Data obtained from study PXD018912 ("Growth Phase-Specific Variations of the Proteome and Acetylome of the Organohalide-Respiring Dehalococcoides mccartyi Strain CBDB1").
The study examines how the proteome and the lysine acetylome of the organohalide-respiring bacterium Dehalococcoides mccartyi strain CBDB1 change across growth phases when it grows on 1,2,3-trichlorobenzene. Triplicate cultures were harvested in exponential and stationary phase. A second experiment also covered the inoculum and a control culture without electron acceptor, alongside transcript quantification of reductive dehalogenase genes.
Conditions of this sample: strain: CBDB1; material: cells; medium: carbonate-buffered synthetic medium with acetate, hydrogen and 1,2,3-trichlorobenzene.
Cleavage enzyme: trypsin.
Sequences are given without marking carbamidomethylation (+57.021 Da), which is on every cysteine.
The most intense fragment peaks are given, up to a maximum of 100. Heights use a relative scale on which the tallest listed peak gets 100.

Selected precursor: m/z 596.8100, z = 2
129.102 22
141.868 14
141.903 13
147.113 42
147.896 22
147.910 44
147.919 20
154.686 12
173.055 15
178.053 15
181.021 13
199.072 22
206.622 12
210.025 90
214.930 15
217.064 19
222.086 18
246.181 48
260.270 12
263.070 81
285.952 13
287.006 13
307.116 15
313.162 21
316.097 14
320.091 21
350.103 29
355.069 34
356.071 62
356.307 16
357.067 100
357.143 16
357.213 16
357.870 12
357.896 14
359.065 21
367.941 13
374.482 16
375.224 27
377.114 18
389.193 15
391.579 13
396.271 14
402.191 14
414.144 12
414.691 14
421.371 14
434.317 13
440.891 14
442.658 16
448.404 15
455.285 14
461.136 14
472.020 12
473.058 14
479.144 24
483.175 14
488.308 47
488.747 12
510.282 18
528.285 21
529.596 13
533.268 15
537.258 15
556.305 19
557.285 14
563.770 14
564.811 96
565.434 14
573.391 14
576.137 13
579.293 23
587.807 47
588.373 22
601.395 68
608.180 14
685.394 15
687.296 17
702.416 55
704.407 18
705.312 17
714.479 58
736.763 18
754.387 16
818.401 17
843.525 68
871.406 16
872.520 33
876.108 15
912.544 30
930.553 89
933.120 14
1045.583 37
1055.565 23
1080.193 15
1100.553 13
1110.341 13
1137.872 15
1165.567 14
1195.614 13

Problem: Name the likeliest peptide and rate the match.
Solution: M[Oxidation]DSEILLEVK, 99%

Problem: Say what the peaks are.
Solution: 129.102 = y1-H2O, 147.113 = y1, 199.072 = b2-CH4SO, 246.181 = y2, 263.070 = b2, 350.103 = b3, 357.213 = y3-H2O, 375.224 = y3, 455.285 = internal LLEV, 461.136 = b4-H2O, 479.144 = b4, 488.308 = y4, 564.811 = p-CH4SO 2+, 587.807 = p-H2O 2+, 601.395 = y5, 687.296 = b6-H2O, 705.312 = b6, 714.479 = y6, 818.401 = b7, 843.525 = y7, 912.544 = y8-H2O, 930.553 = y8, 1045.583 = y9